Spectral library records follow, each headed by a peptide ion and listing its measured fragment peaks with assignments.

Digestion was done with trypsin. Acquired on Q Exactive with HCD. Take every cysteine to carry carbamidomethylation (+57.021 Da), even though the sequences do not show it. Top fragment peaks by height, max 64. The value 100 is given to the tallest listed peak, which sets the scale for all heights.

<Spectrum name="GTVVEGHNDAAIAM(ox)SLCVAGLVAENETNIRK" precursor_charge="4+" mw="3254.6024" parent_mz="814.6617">
<m_z>232.111 235.075 240.134 242.150 258.145 260.106 274.122 288.101 303.214 306.112 331.143 341.218 348.159 361.154 373.190 388.165 401.185 410.239 473.255 488.323 490.726 501.249 517.239 526.244 530.341 537.781 582.787 587.316 618.304 631.389 672.368 680.338 695.272 707.886 757.420 760.432 794.344 837.435 874.474 893.411 893.978 909.407 937.494 979.012 980.442 1003.517 1011.012 1014.532 1023.486 1033.468 1046.531 1051.480 1057.529 1074.554 1122.517 1141.610 1164.565 1173.623 1235.602 1286.700 1343.728 1414.766 1513.834 1673.865</m_z>
<intensity>14 6 13 5 5 9 4 13 9 9 6 5 7 5 5 5 6 4 4 5 6 6 7 10 5 6 5 4 4 10 12 5 4 20 12 5 4 33 18 4 12 8 23 6 19 20 16 9 7 8 18 100 5 55 4 8 33 35 14 8 30 32 11 8</intensity>
<annotation>"CV-28 internal" "M(ox)S internal" "b3-18" "AGL internal" "b3" "CV internal" "LC internal" "AM(ox)S-18 internal" "y2" "AM(ox)S internal" "CVA internal" "VAGL internal" "M(ox)SL internal" "SLC internal" "LCV internal" "CVAG internal" "" "" "" "" "b10(2+)" "" "b11-18(2+)" "b11(2+)" "y4" "y9(2+)" "b12(2+)" "y10(2+)" "b13(2+)" "y5" "y12(2+)" "b7" "" "y13(2+)" "y14(2+)" "y6" "" "y15(2+)" "y7" "" "y16(2+)" "b9" "y17(2+)" "y18-64(2+)" "b10" "y8" "y18(2+)" "y19-64(2+)" "a11" "b11-18" "y19(2+)" "b11" "y9-17" "y9" "" "" "b12" "y10" "b13" "y11" "y12" "y13" "y14" "y15"</annotation>
</Spectrum>
Assignment confidence: 0.99

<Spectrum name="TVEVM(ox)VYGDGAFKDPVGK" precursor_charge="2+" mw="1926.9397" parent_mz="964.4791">
<m_z>147.113 155.118 166.086 169.133 173.128 183.113 186.124 197.128 201.123 204.134 219.116 229.118 247.111 276.171 303.202 312.155 330.166 346.179 358.143 376.154 382.245 400.255 410.174 411.224 429.237 457.211 475.222 477.202 512.272 515.283 519.256 558.259 576.270 611.340 634.284 643.377 657.326 675.338 691.304 718.365 739.335 750.363 790.448 799.895 836.353 854.367 861.485 864.418 887.422 918.504 932.477 953.435 1033.533 1036.472 1050.487 1090.553 1100.470 1235.613 1253.616 1352.685 1435.721 1464.703 1499.721 1528.697</m_z>
<intensity>6 5 10 8 61 11 10 5 68 54 10 15 28 6 10 12 74 14 28 24 8 100 7 7 20 6 9 5 6 26 9 19 23 7 5 15 9 10 18 6 5 6 12 7 5 22 5 5 5 34 13 10 12 5 7 47 7 5 64 28 20 13 17 14</intensity>
<annotation>"y1" "" "" "PV-28 internal" "a2" "b2-18" "y2-18" "PV internal" "b2" "y2" "VM(ox)-28 internal" "VE internal" "VM(ox) internal" "FK internal" "y3" "b3-18" "b3" "VM(ox)V internal" "EVM(ox)-18 internal" "EVM(ox) internal" "y4-18" "y4" "M(ox)VY internal" "b4-18" "b4" "" "VEVM(ox) internal" "" "b5-64" "y5" "" "b5-18" "b5" "b6-64" "" "y6" "b6-18" "b6" "" "y14-64(2+)" "" "y14(2+)" "y7" "y15(2+)" "" "" "y8" "y16(2+)" "" "y9" "parent-64(2+)" "" "y10" "" "" "y11" "" "y12-18" "y12" "y13" "y14-64" "b14-64" "y14" "b14"</annotation>
</Spectrum>
Assignment confidence: 0.99

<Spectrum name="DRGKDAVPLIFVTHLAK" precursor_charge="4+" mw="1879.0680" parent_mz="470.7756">
<m_z>130.086 136.076 141.102 143.118 147.113 169.097 171.149 175.119 183.149 185.165 199.144 199.180 201.123 211.144 213.160 218.150 233.165 239.113 251.150 282.181 300.185 303.177 308.164 310.212 313.666 322.161 324.228 331.234 349.183 352.198 357.698 371.696 380.238 406.225 432.220 447.615 447.944 457.252 462.767 467.274 468.293 476.764 490.302 516.809 533.307 565.851 566.343 569.341 569.852 572.279 598.333 618.397 622.888 643.315 668.408 711.419 714.389 742.384 815.477 818.516 928.562 932.557 933.541 1032.610</m_z>
<intensity>13 8 20 6 18 18 16 8 77 18 7 11 6 64 16 7 7 7 8 6 10 16 8 11 12 10 9 8 6 7 100 13 12 8 24 10 39 8 14 14 8 11 23 20 7 8 24 19 7 19 8 8 13 17 18 6 13 17 28 7 17 6 27 17</intensity>
<annotation>"y1-17" "" "" "" "y1" "" "" "" "" "" "" "" "y2-17" "" "" "y2" "" "" "" "" "" "" "" "VPL internal" "" "b6(2+)" "PLI internal" "y3" "" "THL internal" "" "b7(2+)" "y10(3+)" "" "" "" "" "b4" "" "" "y4" "b9(2+)" "" "" "b10(2+)" "" "" "y5" "y10(2+)" "b5" "b11-17(2+)" "" "" "b6" "y6" "" "a7" "b7" "y7" "" "y8" "" "" ""</annotation>
</Spectrum>
Assignment confidence: 0.99

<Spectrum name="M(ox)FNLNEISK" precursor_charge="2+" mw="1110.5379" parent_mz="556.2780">
<m_z>84.045 84.081 86.097 87.056 91.054 92.139 102.055 120.081 129.102 130.032 130.086 136.076 147.113 148.042 158.096 175.087 186.091 200.139 201.123 203.118 216.134 228.134 231.113 234.145 242.113 244.093 249.160 267.116 272.102 277.154 294.127 295.111 300.098 328.130 345.155 347.228 357.176 372.224 385.188 409.153 454.193 458.265 471.220 476.271 480.230 487.751 516.266 522.237 524.277 547.764 584.304 590.314 628.271 643.295 701.324 703.398 742.363 748.298 800.415 817.441 871.405 954.444 964.511 974.494</m_z>
<intensity>5 33 85 11 5 4 9 24 42 9 25 49 41 6 11 16 5 6 4 61 18 16 15 85 5 21 25 100 8 6 5 35 10 6 12 29 17 5 6 17 5 6 15 12 5 13 5 4 36 10 4 25 7 8 10 28 5 5 9 43 6 5 13 20</intensity>
<annotation>"E-18 immonium" "K-17 immonium" "L/I immonium" "N immonium" "" "" "E immonium" "F immonium" "y1-18" "" "y1-17" "" "y1" "" "" "" "" "NL-28 internal" "IS internal" "" "y2-18" "NL internal" "b2-64" "y2" "" "NE internal" "" "a2" "" "" "" "b2" "" "" "b3-64" "y3" "LNE internal" "" "" "b3" "" "y4-18" "NLNE internal" "y4" "" "" "" "b4" "parent-64(2+)" "parent-17(2+)" "" "y5" "" "" "b6-64" "y6" "" "b6-17" "y7-17" "y7" "" "" "y8" ""</annotation>
</Spectrum>
Assignment confidence: 0.99

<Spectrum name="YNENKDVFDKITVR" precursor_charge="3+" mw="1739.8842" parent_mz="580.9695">
<m_z>120.081 129.102 136.076 147.044 147.113 157.134 165.069 175.119 185.128 201.123 209.092 216.098 219.149 226.082 226.118 233.092 243.145 244.093 244.129 250.118 261.087 274.187 278.113 300.197 308.711 318.148 358.172 366.224 375.235 407.156 417.217 433.215 439.758 469.204 488.319 489.292 526.615 532.285 546.807 575.296 601.259 610.854 616.414 631.353 667.875 723.391 723.892 731.441 732.393 732.898 744.436 747.295 759.398 764.321 780.905 781.406 789.417 789.919 794.903 843.505 863.389 878.509 977.576 1092.605</m_z>
<intensity>17 29 100 3 2 8 3 17 4 4 4 3 3 3 11 16 3 6 5 4 7 3 15 3 7 5 3 4 28 3 4 3 6 5 32 5 6 4 4 5 2 7 21 4 9 6 9 19 8 8 8 3 4 7 7 8 10 11 4 5 6 18 8 14</intensity>
<annotation>"F immonium" "" "Y immonium" "" "" "" "" "y1" "" "TV internal" "" "NE-28 internal" "" "NE-18 internal" "" "" "NK internal" "NE internal" "KD internal" "a2" "b2-17" "y2" "b2" "y5-17(2+)" "y5(2+)" "" "NKD internal" "y6(2+)" "y3" "b3" "" "" "y7(2+)" "" "y4" "y8(2+)" "y13(3+)" "" "y9(2+)" "parent-17(3+)" "" "y10(2+)" "y5" "" "y11(2+)" "y12-18(2+)" "y12-18(2+) isotope" "y6" "y12(2+)" "y12(2+) isotope" "" "b6-17" "" "b6" "y13-17(2+)" "y13-17(2+) isotope" "y13(2+)" "y13(2+) isotope" "" "" "b7" "y7" "y8" "y9"</annotation>
</Spectrum>
Assignment confidence: 0.99